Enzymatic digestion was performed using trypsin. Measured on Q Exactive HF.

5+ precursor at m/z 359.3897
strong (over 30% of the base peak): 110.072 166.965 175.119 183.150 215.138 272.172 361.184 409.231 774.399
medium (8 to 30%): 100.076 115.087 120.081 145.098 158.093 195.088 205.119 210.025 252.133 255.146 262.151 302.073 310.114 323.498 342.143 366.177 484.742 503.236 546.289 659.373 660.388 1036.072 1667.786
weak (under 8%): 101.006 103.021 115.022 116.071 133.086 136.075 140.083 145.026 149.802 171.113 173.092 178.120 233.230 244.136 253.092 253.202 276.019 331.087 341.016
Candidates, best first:
- ATPIANGSLGHDIHHPR - 99%
Monoisotopic mass: 1791.9129 Da
Mass error: -0.4 ppm
Intensity explained: 53%
Bond coverage: 8 of 16
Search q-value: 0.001
Order not shown by the fragments: A1-T2, P3-L9, G10-H11
Peaks accounted for: 110.072 (H immonium); 145.098 (a2); 158.093 (y1-NH3); 171.113 (internal LG); 173.092 (b2); 175.119 (y1); 195.088 (internal GH); 205.119 (y3²⁺); 252.133 (b3-H2O); 253.092 (internal HD); 255.146 (y2-NH3); 272.172 (y2); 310.114 (internal GHD); 323.498 (y8³⁺); 366.177 (internal HDI); 409.231 (y3); 484.742 (y8²⁺); 503.236 (internal HDIH); 546.289 (y4); 659.373 (y5); 774.399 (y6)